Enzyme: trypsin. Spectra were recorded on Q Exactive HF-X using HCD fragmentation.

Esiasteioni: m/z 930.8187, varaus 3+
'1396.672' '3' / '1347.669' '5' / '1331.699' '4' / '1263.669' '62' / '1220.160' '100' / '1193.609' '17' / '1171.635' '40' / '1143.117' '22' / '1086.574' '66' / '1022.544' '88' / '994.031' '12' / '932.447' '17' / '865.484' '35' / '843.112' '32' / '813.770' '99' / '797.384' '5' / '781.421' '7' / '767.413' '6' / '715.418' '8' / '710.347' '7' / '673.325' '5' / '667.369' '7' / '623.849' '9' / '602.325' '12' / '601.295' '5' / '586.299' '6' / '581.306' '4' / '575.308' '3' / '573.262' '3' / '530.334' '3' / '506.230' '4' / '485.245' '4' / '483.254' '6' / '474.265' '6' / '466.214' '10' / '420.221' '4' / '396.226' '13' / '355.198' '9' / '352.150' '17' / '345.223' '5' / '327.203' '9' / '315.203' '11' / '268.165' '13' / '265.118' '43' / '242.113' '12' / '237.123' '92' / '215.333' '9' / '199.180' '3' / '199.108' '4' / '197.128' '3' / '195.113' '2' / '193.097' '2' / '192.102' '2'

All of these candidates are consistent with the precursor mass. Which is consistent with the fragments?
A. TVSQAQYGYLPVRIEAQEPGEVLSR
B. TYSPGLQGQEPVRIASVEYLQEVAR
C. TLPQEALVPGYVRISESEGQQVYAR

Select B (TYSPGLQGQEPVRIASVEYLQEVAR).

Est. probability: 0.99
Annotated peaks: {"345.223": "y3", "474.265": "y4", "602.325": "y5", "715.418": "y6", "1193.609": "y10", "767.413": "y13^2+", "865.484": "y15^2+", "994.031": "y17^2+", "1022.544": "y18^2+", "1086.574": "y19^2+", "1143.117": "y20^2+", "1171.635": "y21^2+", "1220.160": "y22^2+", "813.770": "y22^3+", "1263.669": "y23^2+", "265.118": "b2", "352.150": "b3", "506.230": "b5", "932.447": "b9", "601.295": "b6-H2O", "1396.672": "b13-NH3", "237.123": "a2", "197.128": "int PV", "242.113": "int SPG", "268.165": "int PGL", "355.198": "int SPGL", "396.226": "int PGLQ", "581.306": "int PGLQGQ"}